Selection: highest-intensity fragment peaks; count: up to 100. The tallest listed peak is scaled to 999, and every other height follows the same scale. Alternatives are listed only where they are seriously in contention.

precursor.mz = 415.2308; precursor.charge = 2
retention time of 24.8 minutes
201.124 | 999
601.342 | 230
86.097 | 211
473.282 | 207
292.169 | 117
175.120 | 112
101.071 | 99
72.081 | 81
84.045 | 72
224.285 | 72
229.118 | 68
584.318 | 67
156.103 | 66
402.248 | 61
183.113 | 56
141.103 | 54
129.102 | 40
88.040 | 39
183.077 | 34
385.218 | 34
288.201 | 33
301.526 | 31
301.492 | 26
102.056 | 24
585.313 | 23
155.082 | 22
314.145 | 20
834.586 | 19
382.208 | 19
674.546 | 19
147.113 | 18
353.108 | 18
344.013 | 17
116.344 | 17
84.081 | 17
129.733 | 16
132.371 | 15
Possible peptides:
1) DIQANIR, probability 0.99
Modifications: none
Formula: C34H60N12O12
Theoretical neutral mass: 828.4454 Da
Cleavages seen: 5 of 6
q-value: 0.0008
Measured neutral mass: 828.447 Da
Order not fixed by the main ion series: D1-I2
Interpreted peaks: 175.120 = y1+ | 288.201 = y2+ | 402.248 = y3+ | 473.282 = y4+ | 601.342 = y5+ | 229.118 = b2+ | 385.218 = y3-NH3+ | 584.318 = y5-NH3+ | 88.040 = a1+ | 201.124 = a2+ | 314.145 = int QAN | 84.045 = imm(Q-NH3) | 86.097 = imm(L/I) | 101.071 = imm(Q)

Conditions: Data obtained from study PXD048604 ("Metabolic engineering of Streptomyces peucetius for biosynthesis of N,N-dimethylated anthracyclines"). Species: Streptomyces peucetius subsp. caesius. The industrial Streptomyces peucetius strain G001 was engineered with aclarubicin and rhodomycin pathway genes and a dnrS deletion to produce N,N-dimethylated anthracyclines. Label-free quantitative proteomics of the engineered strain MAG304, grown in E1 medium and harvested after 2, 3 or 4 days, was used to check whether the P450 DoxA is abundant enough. The digestion used trypsin. The instrument in this experiment was Q Exactive HF; ions were fragmented by HCD.